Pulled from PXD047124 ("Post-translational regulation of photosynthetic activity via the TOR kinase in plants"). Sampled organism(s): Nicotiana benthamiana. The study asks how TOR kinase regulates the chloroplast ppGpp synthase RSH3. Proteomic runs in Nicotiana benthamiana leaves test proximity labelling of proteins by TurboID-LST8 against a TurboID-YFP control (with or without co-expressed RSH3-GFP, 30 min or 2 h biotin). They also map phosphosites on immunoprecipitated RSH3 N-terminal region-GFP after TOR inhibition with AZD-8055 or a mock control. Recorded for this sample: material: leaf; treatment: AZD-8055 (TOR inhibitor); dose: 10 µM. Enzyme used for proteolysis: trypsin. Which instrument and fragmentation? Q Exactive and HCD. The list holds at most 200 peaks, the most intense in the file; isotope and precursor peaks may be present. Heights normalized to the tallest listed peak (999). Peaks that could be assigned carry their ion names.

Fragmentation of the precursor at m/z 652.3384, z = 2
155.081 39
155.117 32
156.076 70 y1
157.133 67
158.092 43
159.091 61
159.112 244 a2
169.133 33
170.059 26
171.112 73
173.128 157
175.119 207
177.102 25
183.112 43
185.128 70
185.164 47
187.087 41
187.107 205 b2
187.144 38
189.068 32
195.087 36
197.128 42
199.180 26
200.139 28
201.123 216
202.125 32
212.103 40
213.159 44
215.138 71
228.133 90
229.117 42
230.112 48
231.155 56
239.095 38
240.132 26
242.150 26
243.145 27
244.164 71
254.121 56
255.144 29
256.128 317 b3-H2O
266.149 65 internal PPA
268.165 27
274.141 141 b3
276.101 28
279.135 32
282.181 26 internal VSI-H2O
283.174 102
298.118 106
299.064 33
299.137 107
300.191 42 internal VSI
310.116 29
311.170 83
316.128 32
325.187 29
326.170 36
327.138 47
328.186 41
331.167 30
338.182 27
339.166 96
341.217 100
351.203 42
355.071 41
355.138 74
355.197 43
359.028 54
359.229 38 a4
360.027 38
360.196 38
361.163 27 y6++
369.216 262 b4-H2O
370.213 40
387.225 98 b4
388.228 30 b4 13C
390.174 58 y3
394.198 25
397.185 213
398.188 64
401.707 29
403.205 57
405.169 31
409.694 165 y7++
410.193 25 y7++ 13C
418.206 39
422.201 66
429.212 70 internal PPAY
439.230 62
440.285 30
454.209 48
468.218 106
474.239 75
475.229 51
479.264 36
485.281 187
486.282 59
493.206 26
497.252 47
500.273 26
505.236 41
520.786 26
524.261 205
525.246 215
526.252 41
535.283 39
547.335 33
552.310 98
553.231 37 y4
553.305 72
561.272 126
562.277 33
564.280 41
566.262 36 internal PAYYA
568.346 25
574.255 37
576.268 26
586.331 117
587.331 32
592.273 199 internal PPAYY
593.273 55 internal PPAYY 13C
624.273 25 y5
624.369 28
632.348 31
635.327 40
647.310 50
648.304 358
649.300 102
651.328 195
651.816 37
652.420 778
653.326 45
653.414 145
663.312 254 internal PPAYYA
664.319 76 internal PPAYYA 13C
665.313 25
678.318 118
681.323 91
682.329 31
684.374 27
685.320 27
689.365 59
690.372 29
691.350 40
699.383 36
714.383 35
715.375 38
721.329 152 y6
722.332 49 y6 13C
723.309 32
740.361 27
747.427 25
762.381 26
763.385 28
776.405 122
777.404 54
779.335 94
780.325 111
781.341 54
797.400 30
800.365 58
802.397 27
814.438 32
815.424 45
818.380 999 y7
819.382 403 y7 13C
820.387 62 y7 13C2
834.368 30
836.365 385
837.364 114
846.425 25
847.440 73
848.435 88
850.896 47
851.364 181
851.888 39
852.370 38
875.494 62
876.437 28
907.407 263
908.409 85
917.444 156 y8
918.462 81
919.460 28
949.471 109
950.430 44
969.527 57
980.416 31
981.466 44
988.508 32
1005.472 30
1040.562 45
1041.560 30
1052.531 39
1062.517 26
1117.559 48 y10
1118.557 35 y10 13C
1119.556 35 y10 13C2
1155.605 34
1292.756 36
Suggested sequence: SVSIVPPAYYAH [secure]
Chemical formula: C62H90N14O17; Calculated mass: 1302.6608 Da; Error: +1.1 ppm; Explained intensity: 29%; Bonds covered: 9 of 11; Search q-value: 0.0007; Cleavage: one end was not made by the enzyme